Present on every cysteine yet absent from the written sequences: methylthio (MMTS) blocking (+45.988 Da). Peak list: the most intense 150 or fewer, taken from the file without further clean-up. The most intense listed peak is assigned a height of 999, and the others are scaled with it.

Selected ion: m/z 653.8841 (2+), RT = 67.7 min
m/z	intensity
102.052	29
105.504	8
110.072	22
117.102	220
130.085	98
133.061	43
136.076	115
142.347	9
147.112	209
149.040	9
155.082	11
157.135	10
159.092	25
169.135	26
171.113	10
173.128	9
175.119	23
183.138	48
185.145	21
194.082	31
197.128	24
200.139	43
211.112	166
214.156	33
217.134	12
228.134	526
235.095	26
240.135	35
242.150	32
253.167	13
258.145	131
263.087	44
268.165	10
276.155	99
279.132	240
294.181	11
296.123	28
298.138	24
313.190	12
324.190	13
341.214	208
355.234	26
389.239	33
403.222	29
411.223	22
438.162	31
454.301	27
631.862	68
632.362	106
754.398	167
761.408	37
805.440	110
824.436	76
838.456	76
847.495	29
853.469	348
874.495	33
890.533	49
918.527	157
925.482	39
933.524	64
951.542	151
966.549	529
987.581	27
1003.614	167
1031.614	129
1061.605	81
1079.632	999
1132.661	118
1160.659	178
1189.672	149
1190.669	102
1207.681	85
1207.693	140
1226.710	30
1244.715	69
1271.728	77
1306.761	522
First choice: VQLLVTEIIEK, carrying a sodium ion in place of a proton (+21.982 Da) at an undetermined site
Reliability: 90%
Other contenders: none
From protein: Vitellogenin (E1AW13)
Peaks accounted for: 147.112 y1 +K, 276.155 y2 +E, 389.239 y3 +I, 754.398 y6 +TE(na)I, 853.469 y7 +V, 966.549 y8 +L, 1079.632 y9 +L, 1207.693 y10 +Q, 228.134 b2 +VQ, 341.214 b3 +L, 454.301 b4 +L, 805.440 b7 +VTE(na), 918.527 b8 +I, 1031.614 b9 +I, 1160.659 b10 +E, 130.085 y1-NH3, 258.145 y2-H2O, 1189.672 y10-H2O, 324.190 b3-NH3, 200.139 a2, 890.533 a8, 1003.614 a9, 1132.661 a10, 1306.761 precursor, 214.156 int. QL-CO, 242.150 int. QL, 355.234 int. QLL, 1190.669 y10-H2O isotope

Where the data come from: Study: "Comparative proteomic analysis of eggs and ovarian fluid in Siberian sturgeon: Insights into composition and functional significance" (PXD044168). The sample comes from Acipenser baerii. Comparative proteomic study of eggs and ovarian fluid collected from the same five hormonally stimulated Siberian sturgeon females in the spawning season. The aim was to characterise the protein composition of both materials and identify differentially abundant proteins and their functions. The proteins underwent trypsin digestion. Mass spectrometer: Orbitrap Exploris 480.